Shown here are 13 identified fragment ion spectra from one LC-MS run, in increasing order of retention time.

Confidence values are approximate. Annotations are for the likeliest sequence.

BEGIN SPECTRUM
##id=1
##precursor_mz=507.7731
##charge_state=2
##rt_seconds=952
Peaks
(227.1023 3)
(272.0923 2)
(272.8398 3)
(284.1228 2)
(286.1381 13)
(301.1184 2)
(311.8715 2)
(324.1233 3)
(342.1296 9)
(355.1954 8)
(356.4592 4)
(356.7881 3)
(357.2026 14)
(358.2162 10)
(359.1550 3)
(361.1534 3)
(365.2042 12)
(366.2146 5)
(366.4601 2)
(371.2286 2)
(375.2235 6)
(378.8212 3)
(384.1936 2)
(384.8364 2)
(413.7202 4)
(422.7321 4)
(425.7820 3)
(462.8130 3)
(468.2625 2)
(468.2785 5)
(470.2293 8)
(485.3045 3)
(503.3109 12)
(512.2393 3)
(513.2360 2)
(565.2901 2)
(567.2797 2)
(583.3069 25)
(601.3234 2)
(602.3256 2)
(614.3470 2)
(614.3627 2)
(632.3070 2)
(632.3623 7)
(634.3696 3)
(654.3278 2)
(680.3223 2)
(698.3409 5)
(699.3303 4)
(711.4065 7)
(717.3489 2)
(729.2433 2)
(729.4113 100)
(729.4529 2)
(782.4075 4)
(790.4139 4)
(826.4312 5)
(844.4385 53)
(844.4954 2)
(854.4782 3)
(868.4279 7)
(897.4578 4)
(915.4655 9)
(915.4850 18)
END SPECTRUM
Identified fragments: 375.2235 -> y3 +LDK, 503.3109 -> y4 +K, 632.3623 -> y5 +E, 729.4113 -> y6 +P, 365.2042 -> y6^2, 844.4385 -> y7 +D, 422.7321 -> y7^2, 915.4850 -> y8 +A, 286.1381 -> b3 +VAD, 512.2393 -> b5 +PE, 868.4279 -> b8 +KLD, 485.3045 -> y4-18, 614.3470 -> y5-18, 711.4065 -> y6-18, 826.4312 -> y7-18, 413.7202 -> y7-18^2, 897.4578 -> y8-18, 227.1023 -> int(PE), 284.1228 -> int(ADP), 342.1296 -> int(DPE), 355.1954 -> int(PEK), 371.2286 -> int(EKL), 468.2785 -> int(PEKL), 583.3069 -> int(PEKLD)
Candidate: VADPEKLDK
Est. probability: 0.99
Not ruled out: -
PTMs: none

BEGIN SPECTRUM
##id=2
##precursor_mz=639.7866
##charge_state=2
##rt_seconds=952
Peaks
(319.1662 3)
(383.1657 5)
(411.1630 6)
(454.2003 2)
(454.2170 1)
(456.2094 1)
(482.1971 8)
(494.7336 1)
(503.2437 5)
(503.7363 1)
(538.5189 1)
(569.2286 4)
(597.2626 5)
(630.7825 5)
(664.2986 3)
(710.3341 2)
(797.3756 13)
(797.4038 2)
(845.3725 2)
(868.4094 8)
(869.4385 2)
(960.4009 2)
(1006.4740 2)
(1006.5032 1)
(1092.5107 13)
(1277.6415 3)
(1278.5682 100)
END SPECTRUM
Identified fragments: 319.1662 -> y3 +GSR, 597.2626 -> y5 +YD, 710.3341 -> y6 +I, 797.3756 -> y7 +S, 868.4094 -> y8 +A, 503.2437 -> y9^2 +H, 1092.5107 -> y10 +S, 411.1630 -> b4, 482.1971 -> b5 +A, 569.2286 -> b6 +S, 845.3725 -> b8 +IY, 960.4009 -> b9 +D, 494.7336 -> y9-17^2, 664.2986 -> b7-18, 383.1657 -> a4, 454.2003 -> a5, 630.7825 -> p-18^2, 1278.5682 -> p
Candidate: ADSHASIYDGSR
Est. probability: 0.99
Not ruled out: -
PTMs: none

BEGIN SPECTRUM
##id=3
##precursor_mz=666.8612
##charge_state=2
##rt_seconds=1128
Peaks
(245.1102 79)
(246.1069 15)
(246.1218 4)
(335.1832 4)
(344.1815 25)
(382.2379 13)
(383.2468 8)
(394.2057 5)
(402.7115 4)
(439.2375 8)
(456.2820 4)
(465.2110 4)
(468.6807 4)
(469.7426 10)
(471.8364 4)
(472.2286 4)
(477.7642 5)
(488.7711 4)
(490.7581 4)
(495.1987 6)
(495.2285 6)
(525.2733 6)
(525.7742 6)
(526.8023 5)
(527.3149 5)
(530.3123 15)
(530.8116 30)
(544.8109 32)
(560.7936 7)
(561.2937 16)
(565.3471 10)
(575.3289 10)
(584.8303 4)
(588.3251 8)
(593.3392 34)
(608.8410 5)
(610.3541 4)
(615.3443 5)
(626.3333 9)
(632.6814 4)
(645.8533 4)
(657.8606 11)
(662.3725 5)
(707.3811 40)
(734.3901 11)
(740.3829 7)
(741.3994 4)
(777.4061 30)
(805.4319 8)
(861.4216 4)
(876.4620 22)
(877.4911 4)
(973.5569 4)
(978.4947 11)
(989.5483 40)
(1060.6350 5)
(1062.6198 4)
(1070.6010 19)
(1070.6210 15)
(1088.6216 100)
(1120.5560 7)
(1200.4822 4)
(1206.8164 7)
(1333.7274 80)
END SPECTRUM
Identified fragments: 245.1102 -> y2 +PE, 344.1815 -> y3 +V, 740.3829 -> y7, 439.2375 -> y8^2 +H, 978.4947 -> y9 +T, 525.2733 -> y10^2 +A, 1120.5560 -> y11 +A, 560.7936 -> y11^2, 456.2820 -> b5, 593.3392 -> b6 +H, 707.3811 -> b7 +N, 989.5483 -> b10 +PGK, 1088.6216 -> b11 +V, 544.8109 -> b11^2, 575.3289 -> b6-18, 394.2057 -> b8-17^2, 1070.6010 -> b11-18, 584.8303 -> b12-17^2, 565.3471 -> a6, 657.8606 -> p-18^2, 525.7742 -> y10^2 M+1
Candidate: LVAATHNPGKVPE
Est. probability: 0.99
Not ruled out: -
PTMs: none

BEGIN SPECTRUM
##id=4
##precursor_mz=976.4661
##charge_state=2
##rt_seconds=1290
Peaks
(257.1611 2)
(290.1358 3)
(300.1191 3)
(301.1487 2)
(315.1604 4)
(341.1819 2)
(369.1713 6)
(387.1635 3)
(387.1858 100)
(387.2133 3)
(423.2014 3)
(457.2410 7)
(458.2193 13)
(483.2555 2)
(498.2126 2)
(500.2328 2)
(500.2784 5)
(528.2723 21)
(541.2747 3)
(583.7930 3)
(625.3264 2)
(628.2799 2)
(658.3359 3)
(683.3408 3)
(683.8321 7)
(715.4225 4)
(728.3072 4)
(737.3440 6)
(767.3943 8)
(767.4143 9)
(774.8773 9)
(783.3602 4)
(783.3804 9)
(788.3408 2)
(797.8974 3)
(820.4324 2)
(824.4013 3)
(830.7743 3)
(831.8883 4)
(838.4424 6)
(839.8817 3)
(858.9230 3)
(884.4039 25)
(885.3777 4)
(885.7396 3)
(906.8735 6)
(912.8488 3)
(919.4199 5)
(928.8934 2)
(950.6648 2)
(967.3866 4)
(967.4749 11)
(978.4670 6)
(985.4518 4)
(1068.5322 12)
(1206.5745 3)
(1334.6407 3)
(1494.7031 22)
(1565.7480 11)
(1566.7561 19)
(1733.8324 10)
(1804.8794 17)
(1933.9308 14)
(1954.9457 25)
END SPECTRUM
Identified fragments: 290.1358 -> y3 +AAE, 387.1858 -> y4 +P, 458.2193 -> y5 +A, 884.4039 -> y9, 985.4518 -> y10 +T, 1566.7561 -> y17, 257.1611 -> b3 +KAG, 457.2410 -> b5 +EA, 528.2723 -> b6 +A, 625.3264 -> b7 +P, 767.4143 -> b9 +AA, 838.4424 -> b10 +A, 967.4749 -> b11 +E, 1068.5322 -> b12 +T, 683.3408 -> b15^2 +PAE, 1494.7031 -> b16 +E, 1565.7480 -> b17 +A, 783.3804 -> b17^2, 831.8883 -> b18^2 +P, 1733.8324 -> b19 +A, 1804.8794 -> b20 +A, 369.1713 -> b4-17, 820.4324 -> b10-18, 774.8773 -> b17-17^2, 858.9230 -> b19-17^2
Candidate: KAGEAAPAAAETPAEEAPAAE
Est. probability: 0.99
Not ruled out: -
PTMs: none

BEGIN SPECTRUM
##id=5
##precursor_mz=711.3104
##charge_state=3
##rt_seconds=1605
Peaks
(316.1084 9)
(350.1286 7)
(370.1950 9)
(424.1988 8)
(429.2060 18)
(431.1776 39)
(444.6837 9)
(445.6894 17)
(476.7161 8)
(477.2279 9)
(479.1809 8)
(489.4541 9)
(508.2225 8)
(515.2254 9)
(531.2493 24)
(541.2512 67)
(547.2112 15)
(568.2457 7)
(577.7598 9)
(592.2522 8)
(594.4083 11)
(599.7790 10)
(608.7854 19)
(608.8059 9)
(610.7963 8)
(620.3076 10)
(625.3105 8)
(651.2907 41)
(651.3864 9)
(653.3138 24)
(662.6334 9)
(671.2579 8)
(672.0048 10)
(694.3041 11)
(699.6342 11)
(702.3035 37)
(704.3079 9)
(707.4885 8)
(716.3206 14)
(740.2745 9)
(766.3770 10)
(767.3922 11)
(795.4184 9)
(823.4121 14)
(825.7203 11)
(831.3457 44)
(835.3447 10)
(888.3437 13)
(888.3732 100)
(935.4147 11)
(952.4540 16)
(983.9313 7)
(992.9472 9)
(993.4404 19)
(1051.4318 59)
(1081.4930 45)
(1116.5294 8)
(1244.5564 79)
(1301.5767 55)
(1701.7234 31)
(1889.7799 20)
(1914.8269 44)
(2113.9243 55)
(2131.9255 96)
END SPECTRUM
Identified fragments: 431.1776 -> y4, 702.3035 -> y6 +DR, 831.3457 -> y7 +E, 888.3732 -> y8 +G, 444.6837 -> y8^2, 1051.4318 -> y9 +Y, 653.3138 -> b6, 766.3770 -> b7 +I, 823.4121 -> b8 +G, 952.4540 -> b9 +E, 1081.4930 -> b10 +E, 541.2512 -> b10^2, 1244.5564 -> b11 +Y, 1301.5767 -> b12 +G, 651.2907 -> b12^2, 1701.7234 -> b15 +EDR, 992.9472 -> b18^2 +PDA, 316.1084 -> y3-18, 983.9313 -> b18-18^2, 625.3105 -> a6, 795.4184 -> a8, 2131.9255 -> p, 993.4404 -> b18^2 M+1
Candidate: FPDHGVIGEEYGEDRPDAE
Est. probability: 0.99
Not ruled out: -
PTMs: none

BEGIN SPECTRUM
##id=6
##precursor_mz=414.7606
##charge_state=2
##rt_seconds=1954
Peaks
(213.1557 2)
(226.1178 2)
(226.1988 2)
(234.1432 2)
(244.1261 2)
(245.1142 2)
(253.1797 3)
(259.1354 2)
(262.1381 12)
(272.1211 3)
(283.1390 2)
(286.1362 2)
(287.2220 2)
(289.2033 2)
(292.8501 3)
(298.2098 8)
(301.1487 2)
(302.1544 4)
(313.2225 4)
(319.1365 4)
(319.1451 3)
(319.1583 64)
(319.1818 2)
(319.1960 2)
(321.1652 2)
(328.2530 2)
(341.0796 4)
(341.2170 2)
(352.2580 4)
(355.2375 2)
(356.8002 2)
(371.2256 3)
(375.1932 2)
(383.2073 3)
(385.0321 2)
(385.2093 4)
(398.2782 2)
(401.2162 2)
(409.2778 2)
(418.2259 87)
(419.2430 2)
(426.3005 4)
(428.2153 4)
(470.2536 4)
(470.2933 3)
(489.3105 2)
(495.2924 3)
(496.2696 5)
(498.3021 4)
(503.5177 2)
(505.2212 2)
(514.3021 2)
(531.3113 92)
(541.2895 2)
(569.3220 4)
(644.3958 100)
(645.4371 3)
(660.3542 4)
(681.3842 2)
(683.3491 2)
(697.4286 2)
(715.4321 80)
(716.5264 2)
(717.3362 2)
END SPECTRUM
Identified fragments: 262.1381 -> y2 +DK, 319.1583 -> y3 +G, 418.2259 -> y4 +V, 531.3113 -> y5 +L, 644.3958 -> y6 +L, 715.4321 -> y7 +A, 298.2098 -> b3 +LAL, 244.1261 -> y2-18, 245.1142 -> y2-17, 301.1487 -> y3-18, 697.4286 -> y7-18, 272.1211 -> int(VGD)
Candidate: LALLVGDK
Est. probability: 0.99
Not ruled out: -
PTMs: none

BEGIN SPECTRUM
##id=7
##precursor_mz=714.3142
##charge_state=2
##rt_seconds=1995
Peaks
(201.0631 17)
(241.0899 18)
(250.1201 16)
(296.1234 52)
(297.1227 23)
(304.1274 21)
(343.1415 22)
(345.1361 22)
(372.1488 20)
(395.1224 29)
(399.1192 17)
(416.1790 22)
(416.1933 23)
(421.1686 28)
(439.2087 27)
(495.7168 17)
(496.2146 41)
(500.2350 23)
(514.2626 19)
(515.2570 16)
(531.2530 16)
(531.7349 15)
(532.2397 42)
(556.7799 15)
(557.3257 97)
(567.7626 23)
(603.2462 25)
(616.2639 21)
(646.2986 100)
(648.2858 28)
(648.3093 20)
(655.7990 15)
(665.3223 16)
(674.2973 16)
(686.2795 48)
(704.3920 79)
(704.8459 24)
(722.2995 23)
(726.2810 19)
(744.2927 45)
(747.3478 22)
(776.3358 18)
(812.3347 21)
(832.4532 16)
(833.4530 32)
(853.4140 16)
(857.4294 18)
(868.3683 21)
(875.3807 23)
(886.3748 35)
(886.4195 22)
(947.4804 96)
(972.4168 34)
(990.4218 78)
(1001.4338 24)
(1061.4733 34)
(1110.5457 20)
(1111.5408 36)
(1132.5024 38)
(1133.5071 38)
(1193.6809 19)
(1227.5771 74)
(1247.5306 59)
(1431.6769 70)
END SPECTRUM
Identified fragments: 296.1234 -> y2 +NY, 515.2570 -> b6, 646.2986 -> b7 +M, 747.3478 -> b8 +T, 990.4218 -> b10 +QD, 1061.4733 -> b11 +A, 1132.5024 -> b12 +A, 421.1686 -> y4-17, 972.4168 -> b10-18, 1133.5071 -> b12 M+1
Candidate: VFGPGGMTQDAANY
Est. probability: 0.90
Not ruled out: -
PTMs: none

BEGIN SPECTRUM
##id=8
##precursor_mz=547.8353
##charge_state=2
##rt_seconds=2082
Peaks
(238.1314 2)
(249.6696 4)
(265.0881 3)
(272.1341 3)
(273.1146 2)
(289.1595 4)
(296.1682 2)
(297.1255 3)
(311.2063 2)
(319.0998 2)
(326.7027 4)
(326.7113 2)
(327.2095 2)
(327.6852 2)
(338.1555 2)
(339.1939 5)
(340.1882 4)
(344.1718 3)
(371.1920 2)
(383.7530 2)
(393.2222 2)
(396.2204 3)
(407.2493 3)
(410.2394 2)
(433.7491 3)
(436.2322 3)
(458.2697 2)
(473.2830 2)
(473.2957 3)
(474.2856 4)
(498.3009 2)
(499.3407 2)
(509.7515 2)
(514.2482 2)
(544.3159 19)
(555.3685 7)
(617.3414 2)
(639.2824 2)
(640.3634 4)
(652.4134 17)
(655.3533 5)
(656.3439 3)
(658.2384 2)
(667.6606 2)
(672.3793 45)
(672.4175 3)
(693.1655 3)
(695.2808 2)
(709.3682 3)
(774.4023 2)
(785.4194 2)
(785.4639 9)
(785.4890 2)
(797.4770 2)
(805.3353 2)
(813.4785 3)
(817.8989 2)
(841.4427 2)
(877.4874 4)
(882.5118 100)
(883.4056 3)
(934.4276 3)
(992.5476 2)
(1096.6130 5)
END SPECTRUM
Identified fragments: 289.1595 -> y3 +GGR, 473.2830 -> y5 +AI, 544.3159 -> y6 +A, 672.3793 -> y7 +Q, 785.4639 -> y8 +I, 882.5118 -> y9 +P, 498.3009 -> y10^2 +I, 272.1341 -> y3-17, 655.3533 -> y7-17, 410.2394 -> int(PIQA)
Candidate: VIPIQAAIGGR
Est. probability: 0.99
Not ruled out: -
PTMs: none

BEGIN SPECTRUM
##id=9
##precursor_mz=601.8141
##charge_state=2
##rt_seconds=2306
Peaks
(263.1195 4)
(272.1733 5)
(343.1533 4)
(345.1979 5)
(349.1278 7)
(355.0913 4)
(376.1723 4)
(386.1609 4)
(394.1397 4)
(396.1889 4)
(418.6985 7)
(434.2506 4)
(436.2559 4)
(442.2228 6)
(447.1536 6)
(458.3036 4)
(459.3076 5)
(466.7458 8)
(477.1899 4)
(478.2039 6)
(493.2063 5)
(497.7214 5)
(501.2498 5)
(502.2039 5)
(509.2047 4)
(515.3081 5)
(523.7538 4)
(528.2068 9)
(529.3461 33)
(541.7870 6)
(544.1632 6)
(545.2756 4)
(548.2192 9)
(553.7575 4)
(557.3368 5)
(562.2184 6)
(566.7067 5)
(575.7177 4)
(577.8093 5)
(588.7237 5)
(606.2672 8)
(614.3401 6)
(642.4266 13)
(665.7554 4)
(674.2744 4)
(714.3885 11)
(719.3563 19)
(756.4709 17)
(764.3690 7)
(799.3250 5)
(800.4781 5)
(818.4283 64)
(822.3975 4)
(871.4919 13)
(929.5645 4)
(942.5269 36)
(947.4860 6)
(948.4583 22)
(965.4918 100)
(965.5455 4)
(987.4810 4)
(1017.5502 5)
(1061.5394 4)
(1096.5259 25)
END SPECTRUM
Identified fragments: 458.3036 -> y4, 529.3461 -> y5 +A, 642.4266 -> y6 +L, 756.4709 -> y7 +N, 871.4919 -> y8 +D, 436.2559 -> y8^2, 942.5269 -> y9 +A, 447.1536 -> b4, 674.2744 -> b6 +NL, 544.1632 -> b5-17, 799.3250 -> b8-17
Candidate: MQ[+0.9840]ADNLAALVR
Est. probability: 0.98
Not ruled out: -
PTMs: deamidation on Q2

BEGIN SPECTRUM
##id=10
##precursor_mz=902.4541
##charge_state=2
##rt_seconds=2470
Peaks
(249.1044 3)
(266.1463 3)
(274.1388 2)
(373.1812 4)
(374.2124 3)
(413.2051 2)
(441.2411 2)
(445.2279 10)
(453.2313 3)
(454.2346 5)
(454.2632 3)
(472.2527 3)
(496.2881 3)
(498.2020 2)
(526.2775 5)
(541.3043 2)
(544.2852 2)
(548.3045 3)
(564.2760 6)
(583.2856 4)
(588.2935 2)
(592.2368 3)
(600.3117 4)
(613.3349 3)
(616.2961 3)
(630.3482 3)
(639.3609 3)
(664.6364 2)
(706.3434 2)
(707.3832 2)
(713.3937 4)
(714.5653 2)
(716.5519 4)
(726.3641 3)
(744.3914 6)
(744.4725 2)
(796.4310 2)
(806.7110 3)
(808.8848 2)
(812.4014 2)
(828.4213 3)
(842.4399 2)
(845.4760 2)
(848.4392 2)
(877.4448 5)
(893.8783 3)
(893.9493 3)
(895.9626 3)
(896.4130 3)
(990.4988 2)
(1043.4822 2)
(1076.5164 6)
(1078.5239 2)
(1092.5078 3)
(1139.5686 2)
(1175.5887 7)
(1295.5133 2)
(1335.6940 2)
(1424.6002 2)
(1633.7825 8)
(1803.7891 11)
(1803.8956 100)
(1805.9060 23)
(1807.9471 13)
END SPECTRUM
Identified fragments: 249.1044 -> y2 +TE, 445.2279 -> y4 +PV, 630.3482 -> y6 +GK, 744.3914 -> y7 +N, 1633.7825 -> y15, 472.2527 -> b5, 600.3117 -> b6 +Q, 713.3937 -> b7 +L, 808.8848 -> y15-17^2, 583.2856 -> b6-17, 796.4310 -> b8-18, 1043.4822 -> b10-17, 1803.8956 -> p
Candidate: IGGPFQLTDMNGKPVTE
Est. probability: 0.99
Not ruled out: -
PTMs: none

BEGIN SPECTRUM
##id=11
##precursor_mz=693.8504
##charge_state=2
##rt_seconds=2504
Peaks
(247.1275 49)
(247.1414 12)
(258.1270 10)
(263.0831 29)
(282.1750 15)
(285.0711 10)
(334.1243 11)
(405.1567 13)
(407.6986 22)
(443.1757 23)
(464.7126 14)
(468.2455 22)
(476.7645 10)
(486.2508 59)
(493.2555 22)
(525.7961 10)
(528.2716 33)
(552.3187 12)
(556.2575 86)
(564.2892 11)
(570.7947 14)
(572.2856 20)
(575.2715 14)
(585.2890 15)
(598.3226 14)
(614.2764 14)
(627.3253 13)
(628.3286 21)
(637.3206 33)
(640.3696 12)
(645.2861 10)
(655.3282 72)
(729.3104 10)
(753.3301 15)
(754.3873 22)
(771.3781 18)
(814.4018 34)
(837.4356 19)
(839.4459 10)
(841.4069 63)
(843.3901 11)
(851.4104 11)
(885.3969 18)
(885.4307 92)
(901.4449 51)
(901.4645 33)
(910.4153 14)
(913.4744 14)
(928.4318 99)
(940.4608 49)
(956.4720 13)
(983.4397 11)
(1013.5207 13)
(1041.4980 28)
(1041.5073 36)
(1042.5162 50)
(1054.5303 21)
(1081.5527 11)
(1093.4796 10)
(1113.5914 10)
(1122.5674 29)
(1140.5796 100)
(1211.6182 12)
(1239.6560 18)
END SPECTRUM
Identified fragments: 247.1275 -> y2 +VE, 901.4449 -> y8, 486.2508 -> b5, 928.4318 -> b9, 1041.5073 -> b10 +L, 1140.5796 -> b11 +V, 1239.6560 -> b12 +V, 468.2455 -> b5-18, 910.4153 -> b9-18, 1122.5674 -> b11-18, 443.1757 -> int(PTED), 556.2575 -> int(PTEDL), 655.3282 -> int(PTEDLV)
Candidate: SLVGEPTEDLVVE
Est. probability: 0.85
Not ruled out: -
PTMs: none

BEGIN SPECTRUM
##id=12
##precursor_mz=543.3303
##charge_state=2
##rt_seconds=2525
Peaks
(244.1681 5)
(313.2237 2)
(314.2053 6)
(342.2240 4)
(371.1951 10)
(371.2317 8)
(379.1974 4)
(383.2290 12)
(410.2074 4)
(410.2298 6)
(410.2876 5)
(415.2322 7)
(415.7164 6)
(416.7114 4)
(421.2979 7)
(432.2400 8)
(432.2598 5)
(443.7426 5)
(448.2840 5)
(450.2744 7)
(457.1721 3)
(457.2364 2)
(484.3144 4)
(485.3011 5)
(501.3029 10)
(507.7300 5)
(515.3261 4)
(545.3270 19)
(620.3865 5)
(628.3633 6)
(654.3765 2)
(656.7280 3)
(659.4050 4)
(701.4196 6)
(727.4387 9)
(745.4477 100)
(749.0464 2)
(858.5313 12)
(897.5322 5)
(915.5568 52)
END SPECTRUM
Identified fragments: 244.1681 -> y2 +PK, 432.2400 -> y4 +ST, 545.3270 -> y5 +L, 745.4477 -> y7 +SI, 858.5313 -> y8 +I, 915.5568 -> y9 +G, 727.4387 -> y7-18, 897.5322 -> y9-18, 371.2317 -> int(LGIS)
Candidate: GLGISILSTPK
Est. probability: 0.99
Not ruled out: -
PTMs: none

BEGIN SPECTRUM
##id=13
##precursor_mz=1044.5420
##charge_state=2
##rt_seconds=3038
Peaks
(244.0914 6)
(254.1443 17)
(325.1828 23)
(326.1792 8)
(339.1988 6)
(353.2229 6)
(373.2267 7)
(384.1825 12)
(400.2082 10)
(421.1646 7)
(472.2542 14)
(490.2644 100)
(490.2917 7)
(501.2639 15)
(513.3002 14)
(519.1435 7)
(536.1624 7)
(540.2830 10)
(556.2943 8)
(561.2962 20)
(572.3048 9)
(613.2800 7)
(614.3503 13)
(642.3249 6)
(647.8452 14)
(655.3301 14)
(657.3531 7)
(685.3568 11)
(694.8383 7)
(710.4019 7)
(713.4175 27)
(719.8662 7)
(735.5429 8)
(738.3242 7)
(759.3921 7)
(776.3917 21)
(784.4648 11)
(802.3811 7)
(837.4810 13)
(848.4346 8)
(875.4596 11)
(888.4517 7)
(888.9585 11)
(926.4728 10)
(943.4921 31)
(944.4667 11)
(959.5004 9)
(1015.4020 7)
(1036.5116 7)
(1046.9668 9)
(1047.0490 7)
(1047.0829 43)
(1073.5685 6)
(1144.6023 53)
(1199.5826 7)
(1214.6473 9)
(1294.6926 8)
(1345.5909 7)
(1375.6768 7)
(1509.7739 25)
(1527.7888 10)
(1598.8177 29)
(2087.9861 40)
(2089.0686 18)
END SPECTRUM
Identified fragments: 490.2644 -> y5, 561.2962 -> y6 +A, 776.3917 -> y9 +GSA, 875.4596 -> y10 +V, 1144.6023 -> y13 +PAT, 1375.6768 -> y15 +AC[+57.0215], 501.2639 -> b6, 614.3503 -> b7 +L, 713.4175 -> b8 +V, 784.4648 -> b9 +A, 1527.7888 -> b17, 1598.8177 -> b18 +A, 339.1988 -> b4-18, 926.4728 -> b10-18, 1294.6926 -> b14-18, 1509.7739 -> b17-18
Candidate: LVSGGSLVAC[+57.0215]PATVGSAAPVGAF
Est. probability: 0.90
Not ruled out: -
PTMs: carbamidomethylation on C10

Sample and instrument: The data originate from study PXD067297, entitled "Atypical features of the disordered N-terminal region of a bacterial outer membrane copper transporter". Sample source (organism): Caulobacter vibrioides NA1000. Experimental condition: strain: NA1000; medium: PYE. The digest was prepared with trypsin. Instrument: timsTOF Pro.